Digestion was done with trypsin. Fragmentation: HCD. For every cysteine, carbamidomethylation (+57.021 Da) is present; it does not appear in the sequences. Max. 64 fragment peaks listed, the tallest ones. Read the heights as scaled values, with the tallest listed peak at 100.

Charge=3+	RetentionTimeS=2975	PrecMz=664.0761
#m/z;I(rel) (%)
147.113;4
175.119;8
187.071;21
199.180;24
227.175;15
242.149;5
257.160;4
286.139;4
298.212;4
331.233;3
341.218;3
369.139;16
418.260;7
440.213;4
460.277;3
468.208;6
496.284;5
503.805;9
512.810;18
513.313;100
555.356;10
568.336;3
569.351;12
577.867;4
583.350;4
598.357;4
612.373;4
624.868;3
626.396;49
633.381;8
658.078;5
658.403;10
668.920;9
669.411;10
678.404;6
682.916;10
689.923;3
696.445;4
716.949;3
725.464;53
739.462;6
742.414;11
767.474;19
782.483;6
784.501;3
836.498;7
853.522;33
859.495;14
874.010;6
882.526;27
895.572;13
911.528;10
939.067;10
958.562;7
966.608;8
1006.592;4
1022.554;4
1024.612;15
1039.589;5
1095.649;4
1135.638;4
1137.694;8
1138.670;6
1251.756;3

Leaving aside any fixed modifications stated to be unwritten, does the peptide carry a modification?
No, there is none to report.

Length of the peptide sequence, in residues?
17 amino acid residues.

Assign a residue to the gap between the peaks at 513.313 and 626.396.
They sit 113.083 apart, and that matches leucine or isoleucine (L/I) (residue mass 113.084).

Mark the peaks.
y1 (175.119), y4 (513.313), y4^2 (257.160), y5 (626.396), y6 (725.464), y7 (853.522), y8 (966.608), y9 (1095.649), y10^2 (612.373), y13^2 (782.483), y15^2 (882.526), y16^2 (939.067), b2 (227.175), b3 (298.212), b5 (583.350), b6 (696.445), b7 (767.474), b8 (895.572), b9 (1024.612), b9^2 (512.810), b10 (1137.694), b10^2 (569.351), b11^2 (633.381), b12^2 (682.916), b13^2 (739.462), y4-NH3 (496.284), y7-NH3 (836.498), y15-NH3^2 (874.010), b9-H2O (1006.592), b9-H2O^2 (503.805), b11-NH3^2 (624.868), a2 (199.180), a5 (555.356), precursor-H2O^3 (658.078), precursor-NH3^3 (658.403), internal-IQ (242.149), internal-IQV (341.218)

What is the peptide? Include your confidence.
1) ILAERIAKEIQVIPLQR, probability 99%